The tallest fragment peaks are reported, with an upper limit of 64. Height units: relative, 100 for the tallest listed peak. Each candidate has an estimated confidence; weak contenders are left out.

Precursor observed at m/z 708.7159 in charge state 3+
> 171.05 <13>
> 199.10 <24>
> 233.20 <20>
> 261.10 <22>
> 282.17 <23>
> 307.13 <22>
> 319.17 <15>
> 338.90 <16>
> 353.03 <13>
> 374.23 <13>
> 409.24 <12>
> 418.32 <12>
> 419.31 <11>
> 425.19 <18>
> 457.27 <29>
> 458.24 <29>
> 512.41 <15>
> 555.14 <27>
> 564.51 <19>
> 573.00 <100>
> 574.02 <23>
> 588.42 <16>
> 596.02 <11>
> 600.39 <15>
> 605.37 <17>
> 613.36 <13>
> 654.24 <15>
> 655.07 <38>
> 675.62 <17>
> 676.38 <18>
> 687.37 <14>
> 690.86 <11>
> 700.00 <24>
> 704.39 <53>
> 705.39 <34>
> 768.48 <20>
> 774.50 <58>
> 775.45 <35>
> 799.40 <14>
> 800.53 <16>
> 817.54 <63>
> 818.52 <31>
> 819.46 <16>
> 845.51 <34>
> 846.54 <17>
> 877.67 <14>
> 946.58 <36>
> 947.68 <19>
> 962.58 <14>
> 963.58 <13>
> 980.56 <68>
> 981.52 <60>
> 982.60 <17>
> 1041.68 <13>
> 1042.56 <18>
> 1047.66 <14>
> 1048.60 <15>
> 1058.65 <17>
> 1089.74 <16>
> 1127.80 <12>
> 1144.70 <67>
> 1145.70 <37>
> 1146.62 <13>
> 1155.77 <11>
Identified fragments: y3 +TAK = 319.17 | y4 +V = 418.32 | y6 +AV = 588.42 | y8 +GE = 774.50 | y9 +A = 845.51 | y10 +T = 946.58 | y11 +T = 1047.66 | y12 +P = 1144.70 | y12 2+ = 573.00 | b6 = 605.37 | b7 2+ +V = 353.03 | b8 2+ +L = 409.24 | b9 +Y = 980.56 | b7-NH3 = 687.37 | b8-NH3 = 800.53 | b9-H2O = 962.58 | b7 or b14 2+ = 704.39 | b8 or y16 2+ = 817.54 | y8 13C = 775.45 | y9 13C = 846.54 | y10 13C = 947.68 | y12 13C = 1145.70
Candidates:
* GTFKGNVLYPTTAGEAVVTAK 99%
Modified residues: none | Chemical formula: C96H154N24O30 | Monoisotopic mass: 2123.1263 Da | Mass error: -0.2 ppm | Organism: Ruminiclostridium cellulolyticum | Precursor neutral mass: 2123.126 Da

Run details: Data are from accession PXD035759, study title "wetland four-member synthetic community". Sample details: organism: Ruminiclostridium cellulolyticum + Desulfovibrio vulgaris + Methanospirillum hungatei + Methanosaeta concilii; strain: H10 + Hildenborough + JF-1 + GP6; material: cells (quad-culture cell pellet); medium: modified VM medium with 10 g/L cellulose. The protein sample was treated with trypsin for digestion. Acquisition details: instrument LTQ Orbitrap Elite, fragmentation HCD. Low-resolution MS/MS; allow 0.5 m/z on fragment masses.